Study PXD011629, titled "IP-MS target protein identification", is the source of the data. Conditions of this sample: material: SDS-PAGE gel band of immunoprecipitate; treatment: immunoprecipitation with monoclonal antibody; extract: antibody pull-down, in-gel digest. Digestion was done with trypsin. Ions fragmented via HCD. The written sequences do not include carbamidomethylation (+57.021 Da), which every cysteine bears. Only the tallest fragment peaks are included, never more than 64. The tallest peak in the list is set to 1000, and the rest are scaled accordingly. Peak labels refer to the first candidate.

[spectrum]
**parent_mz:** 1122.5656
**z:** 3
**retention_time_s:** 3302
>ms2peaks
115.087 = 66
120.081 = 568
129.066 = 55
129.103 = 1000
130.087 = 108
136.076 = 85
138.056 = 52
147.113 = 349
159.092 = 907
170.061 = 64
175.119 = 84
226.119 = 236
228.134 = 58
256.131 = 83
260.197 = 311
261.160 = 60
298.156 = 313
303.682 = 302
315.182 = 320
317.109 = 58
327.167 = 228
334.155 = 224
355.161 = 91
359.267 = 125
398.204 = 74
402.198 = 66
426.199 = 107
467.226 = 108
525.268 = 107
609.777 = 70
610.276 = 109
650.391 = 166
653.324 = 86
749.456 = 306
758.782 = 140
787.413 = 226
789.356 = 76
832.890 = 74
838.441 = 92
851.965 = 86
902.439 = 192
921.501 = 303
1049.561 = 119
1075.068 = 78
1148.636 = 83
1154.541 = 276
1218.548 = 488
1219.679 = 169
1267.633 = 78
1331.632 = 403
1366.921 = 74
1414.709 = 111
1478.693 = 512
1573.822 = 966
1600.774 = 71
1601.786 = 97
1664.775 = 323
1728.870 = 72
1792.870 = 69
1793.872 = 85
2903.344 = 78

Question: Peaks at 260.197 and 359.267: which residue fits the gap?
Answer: The peaks are 99.070 apart, matching valine (V) with residue mass 99.068.

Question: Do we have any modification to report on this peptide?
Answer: Yes, list oxidation on M5.

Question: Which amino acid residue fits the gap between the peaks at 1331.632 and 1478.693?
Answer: That is a gap of 147.061, so it matches phenylalanine (F) (residue mass 147.068).

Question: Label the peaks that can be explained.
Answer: 120.081 (immonium F), 129.103 (y1-H2O), 130.087 (y1-NH3), 147.113 (y1), 159.092 (immonium W), 226.119 (internal-PQ), 228.134 (internal-LN), 260.197 (y2), 261.160 (internal-IF), 315.182 (internal-WK), 317.109 (internal-NSD), 334.155 (internal-FW), 355.161 (internal-PQE), 359.267 (y3), 426.199 (internal-PQEA), 525.268 (internal-PQEAV), 609.777 (b10++), 650.391 (y6), 653.324 (internal-PQEAVQ), 749.456 (y7), 787.413 (y15++), 789.356 (b6), 832.890 (b13++), 838.441 (b7-CH4SO), 902.439 (b7), 921.501 (y9), 1049.561 (y10), 1148.636 (y11), 1154.541 (b10-CH4SO), 1218.548 (b10), 1219.679 (y12), 1267.633 (b11-CH4SO), 1331.632 (b11), 1478.693 (b12), 1573.822 (y15), 1600.774 (b13-CH4SO), 1601.786 (b28-NH3++), 1664.775 (b13), 1728.870 (b14-CH4SO), 1792.870 (b14), 1793.872 (b14 isotope)

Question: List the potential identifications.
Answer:
  NREEM(+15.99)LLNSDIFWKPQEAVQGDVGSFVLK (99%)

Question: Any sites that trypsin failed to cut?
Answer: The number of missed sites is 1: after R2.